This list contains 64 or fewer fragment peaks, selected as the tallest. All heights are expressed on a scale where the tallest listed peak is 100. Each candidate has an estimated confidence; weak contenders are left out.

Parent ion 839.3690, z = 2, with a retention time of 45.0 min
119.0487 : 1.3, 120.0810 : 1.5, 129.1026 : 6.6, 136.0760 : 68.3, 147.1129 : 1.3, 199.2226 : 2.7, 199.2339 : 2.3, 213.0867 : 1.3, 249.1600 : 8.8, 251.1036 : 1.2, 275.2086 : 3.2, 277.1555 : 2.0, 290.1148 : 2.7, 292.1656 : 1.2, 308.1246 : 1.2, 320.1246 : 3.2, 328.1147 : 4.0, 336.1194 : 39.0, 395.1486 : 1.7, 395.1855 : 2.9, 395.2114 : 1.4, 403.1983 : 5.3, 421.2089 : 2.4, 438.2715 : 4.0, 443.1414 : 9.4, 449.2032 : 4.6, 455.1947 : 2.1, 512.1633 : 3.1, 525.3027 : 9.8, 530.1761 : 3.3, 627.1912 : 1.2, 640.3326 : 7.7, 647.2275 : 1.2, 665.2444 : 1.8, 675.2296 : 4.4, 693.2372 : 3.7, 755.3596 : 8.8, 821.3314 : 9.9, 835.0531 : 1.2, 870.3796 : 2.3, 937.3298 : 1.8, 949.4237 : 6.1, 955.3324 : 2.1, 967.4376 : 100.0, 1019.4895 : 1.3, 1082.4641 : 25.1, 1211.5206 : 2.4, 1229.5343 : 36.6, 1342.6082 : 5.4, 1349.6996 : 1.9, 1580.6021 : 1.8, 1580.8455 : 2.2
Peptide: GDYIFDPDDDSYKK, high
Elemental formula: C75H104N16O28
Monoisotopic mass: 1676.7206 Da
Precursor error: +1.7 ppm
Bonds covered: 11 of 13
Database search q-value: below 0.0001
Source protein: Lipoprotein (FUT82_15535, A0AAE6IW82)
Neutral mass: 1676.723 Da
Stretches of unproven order: G1-Y3
Matched peaks: 120.0810: immonium F, 129.1026: y(1)-H2O, 136.0760: immonium Y, 147.1129: y(1), 213.0867: int. DP, 249.1600: int. YI-CO, 251.1036: int. SY, 275.2086: y(2), 277.1555: int. YI, 292.1656: int. YK, 308.1246: a(3), 328.1147: int. DPD, 336.1194: b(3), 421.2089: a(4), 438.2715: y(3), 443.1414: int. DPDD, 449.2032: b(4), 525.3027: y(4), 530.1761: int. PDDDS, 640.3326: y(5), 693.2372: int. PDDDSY, 755.3596: y(6), 870.3796: y(7), 949.4237: y(8)-H2O, 967.4376: y(8), 1082.4641: y(9), 1211.5206: y(10)-H2O, 1229.5343: y(10), 1342.6082: y(11)

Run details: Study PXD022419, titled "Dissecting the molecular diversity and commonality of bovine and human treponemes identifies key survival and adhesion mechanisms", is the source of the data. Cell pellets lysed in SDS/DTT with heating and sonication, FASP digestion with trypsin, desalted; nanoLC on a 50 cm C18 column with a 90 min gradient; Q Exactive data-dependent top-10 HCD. Recorded for this sample: organism: Treponema phagedenis; material: cell pellet. Enzymatic digestion was performed using trypsin. The spectra were recorded on Q Exactive.